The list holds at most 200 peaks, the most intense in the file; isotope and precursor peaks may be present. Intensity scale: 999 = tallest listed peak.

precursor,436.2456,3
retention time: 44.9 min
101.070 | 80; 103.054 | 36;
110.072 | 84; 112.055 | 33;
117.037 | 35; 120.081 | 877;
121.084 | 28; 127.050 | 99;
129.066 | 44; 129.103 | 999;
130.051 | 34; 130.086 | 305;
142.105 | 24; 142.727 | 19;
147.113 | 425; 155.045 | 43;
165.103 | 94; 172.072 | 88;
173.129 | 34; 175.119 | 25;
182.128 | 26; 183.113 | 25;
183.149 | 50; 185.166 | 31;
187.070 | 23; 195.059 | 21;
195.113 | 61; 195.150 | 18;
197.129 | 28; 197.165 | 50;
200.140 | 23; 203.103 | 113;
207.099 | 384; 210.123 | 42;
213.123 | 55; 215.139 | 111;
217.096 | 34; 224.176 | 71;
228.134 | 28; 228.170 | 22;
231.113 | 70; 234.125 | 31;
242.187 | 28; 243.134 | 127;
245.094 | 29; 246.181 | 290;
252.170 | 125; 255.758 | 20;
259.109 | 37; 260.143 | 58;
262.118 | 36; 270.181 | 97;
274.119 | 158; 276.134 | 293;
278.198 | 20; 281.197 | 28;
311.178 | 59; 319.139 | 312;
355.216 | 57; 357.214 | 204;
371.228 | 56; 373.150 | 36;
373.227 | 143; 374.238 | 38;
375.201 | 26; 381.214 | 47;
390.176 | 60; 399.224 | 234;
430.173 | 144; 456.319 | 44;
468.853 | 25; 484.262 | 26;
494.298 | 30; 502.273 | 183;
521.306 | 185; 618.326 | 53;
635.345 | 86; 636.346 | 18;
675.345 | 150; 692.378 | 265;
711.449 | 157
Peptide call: MKLEIGNFQVK
Probability correct: 0.99
Chemical formula: C59H99N15O16S
Intensity explained: 57%
Bond coverage: 9 of 10
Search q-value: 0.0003
Order taken from the database: M1-K2
Fragment ions:
- y(1), 147.11
- y(2), 246.18
- y(3), 374.24
- y(4), 521.31
- y(5), 635.35
- y(6), 692.38
- b(2), 260.14
- b(3), 373.23
- b(4), 502.27
- y(1)-H2O, 129.10
- y(1)-NH3, 130.09
- y(2)-H2O, 228.17
- y(3)-NH3, 357.21
- y(5)-NH3, 618.33
- y(6)-NH3, 675.35
- b(3)-H2O, 355.22
- b(4)-H2O, 484.26
- internal GNF, 319.14
- internal KLE, 371.23
- internal FQV, 375.20
- internal NFQ, 390.18
- imm(Q), 101.07
- imm(F), 120.08
- imm(F) iso1, 121.08
- y(5) iso1, 636.35

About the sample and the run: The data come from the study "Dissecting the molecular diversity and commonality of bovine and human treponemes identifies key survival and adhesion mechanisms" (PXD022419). The sample: organism: Treponema pedis; material: cell pellet. Proteins were cut into peptides with trypsin. MS instrument: Q Exactive.